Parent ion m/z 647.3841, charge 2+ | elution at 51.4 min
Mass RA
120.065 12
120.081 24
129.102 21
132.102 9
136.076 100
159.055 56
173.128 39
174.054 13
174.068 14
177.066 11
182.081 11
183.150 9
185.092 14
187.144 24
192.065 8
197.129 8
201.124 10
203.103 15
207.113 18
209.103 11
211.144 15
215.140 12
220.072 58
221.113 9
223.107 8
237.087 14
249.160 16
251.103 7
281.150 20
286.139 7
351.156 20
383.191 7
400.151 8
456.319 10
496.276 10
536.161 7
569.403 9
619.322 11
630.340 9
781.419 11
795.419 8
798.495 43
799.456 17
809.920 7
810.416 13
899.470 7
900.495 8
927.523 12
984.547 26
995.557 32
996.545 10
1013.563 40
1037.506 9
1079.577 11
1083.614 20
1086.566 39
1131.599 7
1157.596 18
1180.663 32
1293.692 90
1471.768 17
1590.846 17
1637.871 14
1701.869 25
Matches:
- LPVGEPVTNVRL (prob. 0.90)
Modified residues: none | Formula: C58H100N16O17 | Precursor error: +6.5 ppm | Bonds covered: 6 of 11 | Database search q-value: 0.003 | Species: Homo sapiens | Observed mass: 1292.754 Da | Order not fixed by the main ion series: P6-R11
Assignments:
| m/z | ion |
|---|---|
| 132.102 | y1 |
| 183.150 | a2 |
| 211.144 | b2 |
| 496.276 | b5 |
| 927.523 | y8 |
| 984.547 | y9 |
| 1083.614 | y10 |
| 1180.663 | y11 |

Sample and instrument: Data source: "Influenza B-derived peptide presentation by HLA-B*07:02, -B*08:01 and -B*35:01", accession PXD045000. The material is from Homo sapiens. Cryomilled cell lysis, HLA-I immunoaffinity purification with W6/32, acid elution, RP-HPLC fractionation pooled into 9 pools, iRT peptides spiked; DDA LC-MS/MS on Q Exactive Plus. Conditions of this sample: strain: C1R.B*35:01; material: B-lymphoblastoid cells; genotype: transfected with HLA-B*35:01; treatment: uninfected; extract: HLA class I peptides immunopurified with W6/32 antibody; fraction: pool 2. The experiment did not involve protease digestion of the sample.